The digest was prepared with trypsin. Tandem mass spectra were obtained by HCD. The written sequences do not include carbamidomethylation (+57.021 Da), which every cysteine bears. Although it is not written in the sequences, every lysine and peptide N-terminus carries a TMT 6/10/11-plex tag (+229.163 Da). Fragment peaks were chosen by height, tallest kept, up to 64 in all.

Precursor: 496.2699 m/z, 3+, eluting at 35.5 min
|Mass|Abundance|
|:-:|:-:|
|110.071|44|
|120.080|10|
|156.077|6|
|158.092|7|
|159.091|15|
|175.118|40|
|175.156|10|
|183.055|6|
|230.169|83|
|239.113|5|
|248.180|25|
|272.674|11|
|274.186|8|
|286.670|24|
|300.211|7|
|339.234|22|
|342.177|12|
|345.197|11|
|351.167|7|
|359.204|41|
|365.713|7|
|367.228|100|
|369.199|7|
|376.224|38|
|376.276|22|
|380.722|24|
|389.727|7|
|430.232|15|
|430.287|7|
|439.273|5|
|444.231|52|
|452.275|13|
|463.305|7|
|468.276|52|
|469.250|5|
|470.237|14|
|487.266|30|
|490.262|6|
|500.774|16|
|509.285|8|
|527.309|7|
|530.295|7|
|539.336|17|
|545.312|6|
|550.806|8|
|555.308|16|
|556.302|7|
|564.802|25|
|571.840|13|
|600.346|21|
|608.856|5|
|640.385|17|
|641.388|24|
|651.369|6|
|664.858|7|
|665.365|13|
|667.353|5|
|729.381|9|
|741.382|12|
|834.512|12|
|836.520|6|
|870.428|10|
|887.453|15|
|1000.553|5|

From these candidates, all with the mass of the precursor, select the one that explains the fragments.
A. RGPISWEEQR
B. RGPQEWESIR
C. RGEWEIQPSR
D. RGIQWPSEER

Candidate C. Count the b and y ions that match: 1 for A, 1 for B, 10 for C and 1 for D.

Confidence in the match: 0.99
Fragment annotation:
158.092  y1-NH3
159.091  W immonium
175.118  y1
230.169  cleaved tag
286.670  b3²⁺
342.177  y3-NH3
359.204  y3
444.231  b5²⁺
469.250  y4-H2O
470.237  y4-NH3
487.266  y4
490.262  parent-H2O³⁺
500.774  b6²⁺
555.308  b3-NH3
564.802  b7²⁺
600.346  y5
729.381  y6
741.382  b4-NH3
870.428  b5-NH3
887.453  b5